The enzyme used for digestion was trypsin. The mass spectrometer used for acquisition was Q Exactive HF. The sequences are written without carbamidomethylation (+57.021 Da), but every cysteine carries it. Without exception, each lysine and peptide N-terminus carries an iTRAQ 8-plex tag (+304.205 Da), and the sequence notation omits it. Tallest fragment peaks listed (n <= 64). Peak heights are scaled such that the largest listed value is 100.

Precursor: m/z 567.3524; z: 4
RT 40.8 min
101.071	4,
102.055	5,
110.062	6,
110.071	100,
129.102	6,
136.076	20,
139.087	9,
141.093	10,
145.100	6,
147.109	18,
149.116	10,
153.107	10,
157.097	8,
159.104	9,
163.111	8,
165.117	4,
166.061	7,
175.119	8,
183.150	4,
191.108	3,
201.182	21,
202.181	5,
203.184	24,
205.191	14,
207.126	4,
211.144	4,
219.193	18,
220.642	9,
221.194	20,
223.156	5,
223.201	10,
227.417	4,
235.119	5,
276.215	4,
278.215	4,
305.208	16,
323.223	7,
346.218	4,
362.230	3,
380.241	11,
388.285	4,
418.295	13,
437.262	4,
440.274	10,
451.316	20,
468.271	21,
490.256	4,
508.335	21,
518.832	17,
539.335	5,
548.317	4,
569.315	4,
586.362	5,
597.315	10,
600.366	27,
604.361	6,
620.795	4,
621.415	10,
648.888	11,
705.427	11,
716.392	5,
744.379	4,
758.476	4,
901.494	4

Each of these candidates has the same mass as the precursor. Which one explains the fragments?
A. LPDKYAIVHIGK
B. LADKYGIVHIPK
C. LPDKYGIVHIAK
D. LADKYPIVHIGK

D

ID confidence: secure, 99%
Peak annotations: 451.316 y1; 508.335 y2; 621.415 y3; 758.476 y4; 418.295 b1; 604.361 b3; 518.832 b4^2; 600.366 b5^2; 648.888 b6^2; 705.427 b7^2; 110.071 Imm-H; 136.076 Imm-Y; 305.208 cleaved tag